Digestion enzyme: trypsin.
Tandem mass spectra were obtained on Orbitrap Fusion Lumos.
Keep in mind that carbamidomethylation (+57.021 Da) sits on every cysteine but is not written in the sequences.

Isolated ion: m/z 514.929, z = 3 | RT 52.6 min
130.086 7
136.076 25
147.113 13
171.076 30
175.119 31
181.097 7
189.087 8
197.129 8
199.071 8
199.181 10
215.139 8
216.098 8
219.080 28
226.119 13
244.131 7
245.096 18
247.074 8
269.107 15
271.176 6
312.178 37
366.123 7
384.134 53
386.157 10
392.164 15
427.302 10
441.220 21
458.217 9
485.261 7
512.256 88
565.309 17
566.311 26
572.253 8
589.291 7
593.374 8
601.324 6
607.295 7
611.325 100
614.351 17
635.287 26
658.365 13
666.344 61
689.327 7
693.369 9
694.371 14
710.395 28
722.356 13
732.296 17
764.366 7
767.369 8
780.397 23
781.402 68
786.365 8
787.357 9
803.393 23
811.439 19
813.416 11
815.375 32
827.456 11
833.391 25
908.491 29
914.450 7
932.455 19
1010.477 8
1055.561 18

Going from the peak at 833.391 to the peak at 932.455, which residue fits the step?
Gap 99.064: valine (V), residue mass 99.068.

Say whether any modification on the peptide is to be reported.
Yes - oxidation on M4.

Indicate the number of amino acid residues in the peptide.
The peptide has 13 residues.

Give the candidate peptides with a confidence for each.
DKPM(+15.99)FPTVVAEHR (prob. 99%)

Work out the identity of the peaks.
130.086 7 n/a
136.076 25 n/a
147.113 13 n/a
171.076 30 n/a
175.119 31 y1
181.097 7 n/a
189.087 8 n/a
197.129 8 n/a
199.071 8 n/a
199.181 10 n/a
215.139 8 n/a
216.098 8 n/a
219.080 28 n/a
226.119 13 b2-H2O
244.131 7 b2
245.096 18 int. PM(+15.99)
247.074 8 n/a
269.107 15 n/a
271.176 6 n/a
312.178 37 y2
366.123 7 n/a
384.134 53 n/a
386.157 10 n/a
392.164 15 int. PM(+15.99)F
427.302 10 n/a
441.220 21 y3
458.217 9 b8-NH3²⁺
485.261 7 n/a
512.256 88 y4
565.309 17 n/a
566.311 26 n/a
572.253 8 n/a
589.291 7 n/a
593.374 8 n/a
601.324 6 n/a
607.295 7 b11-H2O²⁺
611.325 100 y5
614.351 17 n/a
635.287 26 b5
658.365 13 n/a
666.344 61 n/a
689.327 7 n/a
693.369 9 y6-NH3
694.371 14 n/a
710.395 28 y6
722.356 13 n/a
732.296 17 n/a
764.366 7 n/a
767.369 8 n/a
780.397 23 n/a
781.402 68 n/a
786.365 8 n/a
787.357 9 n/a
803.393 23 n/a
811.439 19 y7
813.416 11 n/a
815.375 32 b7-H2O
827.456 11 n/a
833.391 25 b7
908.491 29 y8
914.450 7 b8-H2O
932.455 19 b8
1010.477 8 n/a
1055.561 18 y9